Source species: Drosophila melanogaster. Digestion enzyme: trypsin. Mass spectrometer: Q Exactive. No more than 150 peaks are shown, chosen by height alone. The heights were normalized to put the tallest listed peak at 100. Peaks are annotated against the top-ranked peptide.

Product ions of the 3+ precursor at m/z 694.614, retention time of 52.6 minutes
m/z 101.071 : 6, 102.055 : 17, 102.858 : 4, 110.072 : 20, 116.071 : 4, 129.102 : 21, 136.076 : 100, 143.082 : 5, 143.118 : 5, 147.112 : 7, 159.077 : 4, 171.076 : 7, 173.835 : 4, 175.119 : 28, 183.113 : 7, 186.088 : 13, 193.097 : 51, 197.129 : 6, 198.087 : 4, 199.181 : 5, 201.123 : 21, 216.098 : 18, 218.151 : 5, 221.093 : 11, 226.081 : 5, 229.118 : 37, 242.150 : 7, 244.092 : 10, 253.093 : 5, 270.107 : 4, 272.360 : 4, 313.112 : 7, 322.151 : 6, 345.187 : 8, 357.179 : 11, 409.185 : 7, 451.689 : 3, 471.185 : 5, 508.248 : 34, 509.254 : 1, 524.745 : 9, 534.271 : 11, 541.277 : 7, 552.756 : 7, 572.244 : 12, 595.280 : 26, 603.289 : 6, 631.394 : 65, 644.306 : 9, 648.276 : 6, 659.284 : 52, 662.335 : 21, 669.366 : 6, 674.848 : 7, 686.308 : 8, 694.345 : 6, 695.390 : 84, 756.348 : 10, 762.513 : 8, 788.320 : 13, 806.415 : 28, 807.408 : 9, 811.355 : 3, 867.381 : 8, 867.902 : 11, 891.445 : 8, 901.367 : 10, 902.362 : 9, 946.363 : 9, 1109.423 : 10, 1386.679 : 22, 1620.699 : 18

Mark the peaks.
{"175.119": "y1", "322.151": "y2", "409.185": "y3", "572.244": "y4", "659.284": "y5", "788.320": "y6", "451.689": "y7(2+)", "216.098": "b2", "946.363": "b7", "1109.423": "b8", "345.187": "y3-CH4SO", "508.248": "y4-CH4SO", "595.280": "y5-CH4SO", "198.087": "b2-H2O", "102.055": "imm E", "110.072": "imm H", "136.076": "imm Y", "509.254": "y4-CH4SO 13C"}

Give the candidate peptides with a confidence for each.
NTEWHDYYANESYSM(ox)R
Confidence: firm

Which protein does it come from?
FI06016p (CG15287-RA, B5RIX4), residues 1017 to 1032 (not unique: other genes encoding it, 1).

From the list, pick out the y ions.
y1, y2, y3, y4, y5, y6 and y7.